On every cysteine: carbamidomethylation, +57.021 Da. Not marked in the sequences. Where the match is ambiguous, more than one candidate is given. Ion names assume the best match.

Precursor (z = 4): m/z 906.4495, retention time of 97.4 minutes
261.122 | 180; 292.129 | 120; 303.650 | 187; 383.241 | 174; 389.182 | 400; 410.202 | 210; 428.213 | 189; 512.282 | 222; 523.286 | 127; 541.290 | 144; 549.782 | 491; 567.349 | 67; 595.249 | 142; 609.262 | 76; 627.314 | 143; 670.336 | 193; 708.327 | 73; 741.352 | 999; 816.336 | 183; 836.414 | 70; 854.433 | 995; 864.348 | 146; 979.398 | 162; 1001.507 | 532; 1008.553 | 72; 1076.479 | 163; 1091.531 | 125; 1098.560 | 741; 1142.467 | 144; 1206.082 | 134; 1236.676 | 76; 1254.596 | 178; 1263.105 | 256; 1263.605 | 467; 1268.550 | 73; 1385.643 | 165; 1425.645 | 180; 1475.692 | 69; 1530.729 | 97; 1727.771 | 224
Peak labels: 383.241 (y3), 512.282 (y4), 627.314 (y5), 741.352 (y6), 854.433 (y7), 1001.507 (y8), 1098.560 (y9), 549.782 (y9++), 428.213 (b4), 541.290 (b5), 670.336 (b6), 1008.553 (b9), 1236.676 (b11), 1091.531 (b18++), 1263.105 (b21++), 836.414 (y7-H2O), 410.202 (b4-H2O), 523.286 (b5-H2O), 1254.596 (b21-NH3++), 1263.605 (b21++ isotope)
Suggested sequence: EGIQLEKPIVEFYYKNDDLDDPFINDEHVK
Confidence: good
Modified residues: none
Molecular formula: C165H244N38O54
Intensity explained: 68%
Cleavages seen: 13 of 29
Protein match: Phosphoribosylaminoimidazole-succinocarboxamide synthase (purC, Q8DWL6)
Location: 108-137

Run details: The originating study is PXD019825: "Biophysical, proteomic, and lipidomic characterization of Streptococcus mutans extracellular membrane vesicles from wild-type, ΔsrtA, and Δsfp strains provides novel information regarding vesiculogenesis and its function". The specimen is from Streptococcus mutans serotype C. Experimental condition: material: cytoplasmic membrane; medium: Terleckyj defined medium; genotype: srtA deletion. Proteins were digested with trypsin. Run on Q Exactive HF.